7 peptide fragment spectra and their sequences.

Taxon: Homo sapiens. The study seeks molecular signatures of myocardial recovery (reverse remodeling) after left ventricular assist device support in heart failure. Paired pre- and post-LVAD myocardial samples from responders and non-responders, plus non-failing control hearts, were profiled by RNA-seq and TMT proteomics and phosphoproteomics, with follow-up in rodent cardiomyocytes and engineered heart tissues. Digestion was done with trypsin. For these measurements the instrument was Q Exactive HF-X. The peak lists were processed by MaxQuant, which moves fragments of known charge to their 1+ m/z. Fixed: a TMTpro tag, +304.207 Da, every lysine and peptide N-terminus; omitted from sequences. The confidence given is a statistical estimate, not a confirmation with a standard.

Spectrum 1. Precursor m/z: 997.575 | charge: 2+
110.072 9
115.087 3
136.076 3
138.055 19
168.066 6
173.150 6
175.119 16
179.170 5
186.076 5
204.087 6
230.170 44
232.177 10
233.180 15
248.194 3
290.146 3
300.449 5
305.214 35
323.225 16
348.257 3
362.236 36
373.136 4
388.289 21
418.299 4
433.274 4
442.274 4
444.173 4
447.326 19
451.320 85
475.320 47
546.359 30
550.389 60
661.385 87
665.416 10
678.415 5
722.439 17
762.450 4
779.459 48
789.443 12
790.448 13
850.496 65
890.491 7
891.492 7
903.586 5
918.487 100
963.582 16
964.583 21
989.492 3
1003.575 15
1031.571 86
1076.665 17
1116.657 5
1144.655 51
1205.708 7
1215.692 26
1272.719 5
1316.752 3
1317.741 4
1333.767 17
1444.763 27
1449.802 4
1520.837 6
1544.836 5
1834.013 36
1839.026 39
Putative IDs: {"GIADQEIIAGGDVK": "very strong"}
Annotation: [(451.320, "y1+"), (550.389, "y2+"), (665.416, "y3+"), (722.439, "y4+"), (779.459, "y5+"), (850.496, "y6+"), (963.582, "y7+"), (1076.665, "y8+"), (1205.708, "y9+"), (1333.767, "y10+"), (362.236, "b1+"), (475.320, "b2+"), (546.359, "b3+"), (661.385, "b4+"), (789.443, "b5+"), (918.487, "b6+"), (1031.571, "b7+"), (1144.655, "b8+"), (1215.692, "b9+"), (1272.719, "b10+"), (1444.763, "b12+"), (1316.752, "y10-NH3+"), (447.326, "a2+"), (890.491, "a6+"), (1003.575, "a7+"), (1116.657, "a8+"), (373.136, "internal DQE"), (444.173, "internal ADQE"), (305.214, "tag ion"), (790.448, "b5+ M+1"), (891.492, "a6+ M+1")]

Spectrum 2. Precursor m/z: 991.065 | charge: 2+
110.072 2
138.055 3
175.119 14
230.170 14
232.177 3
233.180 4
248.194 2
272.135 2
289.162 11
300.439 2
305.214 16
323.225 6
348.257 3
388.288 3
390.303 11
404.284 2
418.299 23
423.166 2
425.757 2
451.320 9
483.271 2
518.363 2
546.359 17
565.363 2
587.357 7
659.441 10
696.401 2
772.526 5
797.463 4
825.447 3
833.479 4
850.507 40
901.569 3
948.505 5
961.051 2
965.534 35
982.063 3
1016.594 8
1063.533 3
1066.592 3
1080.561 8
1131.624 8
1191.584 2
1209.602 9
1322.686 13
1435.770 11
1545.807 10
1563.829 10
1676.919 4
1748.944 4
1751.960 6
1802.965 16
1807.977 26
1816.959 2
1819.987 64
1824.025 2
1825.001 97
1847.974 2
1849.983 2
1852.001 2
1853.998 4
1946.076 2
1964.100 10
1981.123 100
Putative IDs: {"LQLLEDDKENR": "very strong"}
Annotation: [(175.119, "y1+"), (289.162, "y2+"), (850.507, "y4+"), (965.534, "y5+"), (483.271, "y5++"), (1080.561, "y6+"), (1209.602, "y7+"), (1322.686, "y8+"), (1435.770, "y9+"), (1563.829, "y10+"), (418.299, "b1+"), (546.359, "b2+"), (659.441, "b3+"), (772.526, "b4+"), (901.569, "b5+"), (1016.594, "b6+"), (1131.624, "b7+"), (272.135, "y2-NH3+"), (833.479, "y4-NH3+"), (948.505, "y5-NH3+"), (1063.533, "y6-NH3+"), (1191.584, "y7-H2O+"), (1545.807, "y10-H2O+"), (390.303, "a1+"), (518.363, "a2+"), (982.063, "precursor-H2O++"), (1981.123, "precursor+"), (305.214, "tag ion")]

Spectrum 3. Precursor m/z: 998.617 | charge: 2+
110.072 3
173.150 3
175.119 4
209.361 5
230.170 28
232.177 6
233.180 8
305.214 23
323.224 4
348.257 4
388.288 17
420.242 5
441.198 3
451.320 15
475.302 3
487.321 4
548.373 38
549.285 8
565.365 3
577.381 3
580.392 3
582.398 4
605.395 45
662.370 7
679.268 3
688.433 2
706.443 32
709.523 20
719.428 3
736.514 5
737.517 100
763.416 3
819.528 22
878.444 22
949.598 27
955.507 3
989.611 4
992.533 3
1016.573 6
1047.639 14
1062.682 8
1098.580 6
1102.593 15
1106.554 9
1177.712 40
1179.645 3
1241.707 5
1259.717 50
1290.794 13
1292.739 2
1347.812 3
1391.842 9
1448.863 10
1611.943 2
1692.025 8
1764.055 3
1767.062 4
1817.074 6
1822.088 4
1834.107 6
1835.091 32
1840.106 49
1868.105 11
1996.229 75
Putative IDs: {"KPDIDITGPK": "very strong"}
Annotation: [(451.320, "y1+"), (548.373, "y2+"), (605.395, "y3+"), (706.443, "y4+"), (819.528, "y5+"), (1047.639, "y7+"), (1259.717, "y9+"), (737.517, "b1+"), (949.598, "b3+"), (1062.682, "b4+"), (1177.712, "b5+"), (1290.794, "b6+"), (1391.842, "b7+"), (1448.863, "b8+"), (688.433, "y4-H2O+"), (1241.707, "y9-H2O+"), (709.523, "a1+"), (989.611, "precursor-H2O++"), (1996.229, "precursor+"), (441.198, "internal PDID"), (305.214, "tag ion")]

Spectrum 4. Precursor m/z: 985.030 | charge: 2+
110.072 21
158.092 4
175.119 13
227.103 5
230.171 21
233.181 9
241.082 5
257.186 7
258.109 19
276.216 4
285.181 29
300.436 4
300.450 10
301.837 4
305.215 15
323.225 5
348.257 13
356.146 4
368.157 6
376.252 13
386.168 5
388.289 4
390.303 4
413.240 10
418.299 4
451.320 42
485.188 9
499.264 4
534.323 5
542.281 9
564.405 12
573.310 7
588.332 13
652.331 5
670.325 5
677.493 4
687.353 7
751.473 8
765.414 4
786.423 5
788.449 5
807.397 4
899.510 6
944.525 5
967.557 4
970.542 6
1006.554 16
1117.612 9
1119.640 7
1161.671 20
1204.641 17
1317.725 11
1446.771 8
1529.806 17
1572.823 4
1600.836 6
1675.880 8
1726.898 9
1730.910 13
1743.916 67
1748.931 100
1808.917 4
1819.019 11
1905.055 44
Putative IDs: {"AM[+15.9949]ELSFALVNGNNIR": "very strong"}
Annotation: [(175.119, "y1+"), (573.310, "y5+"), (687.353, "y6+"), (786.423, "y7+"), (899.510, "y8+"), (970.542, "y9+"), (1117.612, "y10+"), (1204.641, "y11+"), (1317.725, "y12+"), (1446.771, "y13+"), (376.252, "b1+"), (652.331, "b3+"), (765.414, "b4+"), (158.092, "y1-NH3+"), (499.264, "y4-NH3+"), (670.325, "y6-NH3+"), (1529.806, "y14-CH4SO+"), (588.332, "b3-CH4SO+"), (788.449, "b5-CH4SO+"), (1006.554, "b7-CH4SO+"), (1119.640, "b8-CH4SO+"), (348.257, "a1+"), (305.215, "tag ion")]

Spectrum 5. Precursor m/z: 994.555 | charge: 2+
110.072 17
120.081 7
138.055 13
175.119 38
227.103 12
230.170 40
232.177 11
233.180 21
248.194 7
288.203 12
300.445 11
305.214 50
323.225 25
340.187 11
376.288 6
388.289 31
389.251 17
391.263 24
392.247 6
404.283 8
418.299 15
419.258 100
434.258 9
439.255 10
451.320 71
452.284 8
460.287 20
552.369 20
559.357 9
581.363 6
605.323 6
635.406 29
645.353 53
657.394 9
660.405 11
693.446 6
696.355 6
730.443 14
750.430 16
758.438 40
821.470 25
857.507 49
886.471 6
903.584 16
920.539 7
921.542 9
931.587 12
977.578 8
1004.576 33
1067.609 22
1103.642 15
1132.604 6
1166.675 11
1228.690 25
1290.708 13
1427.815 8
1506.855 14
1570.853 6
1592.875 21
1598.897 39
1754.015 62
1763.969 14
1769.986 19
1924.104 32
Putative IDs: {"NPEIVFVADM[+15.9949]TK": "very strong"}
Annotation: [(451.320, "y1+"), (552.369, "y2+"), (419.258, "b1+"), (645.353, "b3+"), (758.438, "b4+"), (857.507, "b5+"), (1004.576, "b6+"), (1103.642, "b7+"), (635.406, "y3-CH4SO+"), (750.430, "y4-CH4SO+"), (821.470, "y5-CH4SO+"), (920.539, "y6-CH4SO+"), (1067.609, "y7-CH4SO+"), (1166.675, "y8-CH4SO+"), (391.263, "a1+"), (730.443, "a4+"), (340.187, "internal PEI"), (439.255, "internal PEIV"), (120.081, "immonium F"), (305.214, "tag ion")]

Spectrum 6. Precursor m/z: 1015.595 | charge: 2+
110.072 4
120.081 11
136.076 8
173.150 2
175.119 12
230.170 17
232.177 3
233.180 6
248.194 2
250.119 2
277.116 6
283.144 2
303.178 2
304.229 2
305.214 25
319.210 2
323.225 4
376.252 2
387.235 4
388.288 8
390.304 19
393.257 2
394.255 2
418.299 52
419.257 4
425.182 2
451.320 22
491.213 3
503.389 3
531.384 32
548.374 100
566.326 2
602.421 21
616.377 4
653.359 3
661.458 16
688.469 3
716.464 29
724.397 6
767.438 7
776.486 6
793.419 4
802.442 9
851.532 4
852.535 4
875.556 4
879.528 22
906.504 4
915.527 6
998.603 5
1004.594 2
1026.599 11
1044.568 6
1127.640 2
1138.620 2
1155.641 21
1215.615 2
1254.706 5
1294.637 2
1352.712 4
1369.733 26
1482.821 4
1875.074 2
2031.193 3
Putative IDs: {"LLANYFEVDIPK": "very strong"}
Annotation: [(451.320, "y1+"), (548.374, "y2+"), (661.458, "y3+"), (776.486, "y4+"), (875.556, "y5+"), (1004.594, "y6+"), (418.299, "b1+"), (531.384, "b2+"), (602.421, "b3+"), (716.464, "b4+"), (879.528, "b5+"), (1026.599, "b6+"), (1155.641, "b7+"), (1254.706, "b8+"), (1369.733, "b9+"), (1482.821, "b10+"), (1138.620, "b7-NH3+"), (1352.712, "b9-NH3+"), (390.304, "a1+"), (503.389, "a2+"), (688.469, "a4+"), (851.532, "a5+"), (998.603, "a6+"), (1127.640, "a7+"), (425.182, "internal NYF"), (491.213, "internal FEVD"), (120.081, "immonium F"), (136.076, "immonium Y"), (305.214, "tag ion"), (852.535, "a5+ M+1")]

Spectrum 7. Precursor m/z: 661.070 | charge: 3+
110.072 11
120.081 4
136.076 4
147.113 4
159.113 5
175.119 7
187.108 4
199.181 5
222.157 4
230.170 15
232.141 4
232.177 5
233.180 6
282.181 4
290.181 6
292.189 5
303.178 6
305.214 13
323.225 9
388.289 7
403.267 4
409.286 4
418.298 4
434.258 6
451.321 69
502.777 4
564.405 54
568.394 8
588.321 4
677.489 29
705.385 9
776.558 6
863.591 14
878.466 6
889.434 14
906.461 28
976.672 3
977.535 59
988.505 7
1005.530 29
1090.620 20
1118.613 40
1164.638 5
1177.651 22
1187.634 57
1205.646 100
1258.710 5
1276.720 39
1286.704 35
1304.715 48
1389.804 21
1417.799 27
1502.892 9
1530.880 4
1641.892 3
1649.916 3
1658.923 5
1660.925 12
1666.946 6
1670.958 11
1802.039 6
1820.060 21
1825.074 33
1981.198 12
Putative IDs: {"ERDSNVLSVIIK": "very strong"}
Annotation: [(451.321, "y1+"), (564.405, "y2+"), (677.489, "y3+"), (776.558, "y4+"), (863.591, "y5+"), (976.672, "y6+"), (434.258, "b1+"), (705.385, "b3+"), (906.461, "b5+"), (1005.530, "b6+"), (1118.613, "b7+"), (1205.646, "b8+"), (1304.715, "b9+"), (1417.799, "b10+"), (1530.880, "b11+"), (889.434, "b5-NH3+"), (988.505, "b6-NH3+"), (1187.634, "b8-H2O+"), (1286.704, "b9-H2O+"), (878.466, "a5+"), (977.535, "a6+"), (1090.620, "a7+"), (1177.651, "a8+"), (1276.720, "a9+"), (1389.804, "a10+"), (1502.892, "a11+"), (1981.198, "precursor+"), (159.113, "internal SV-CO"), (187.108, "internal SV"), (305.214, "tag ion")]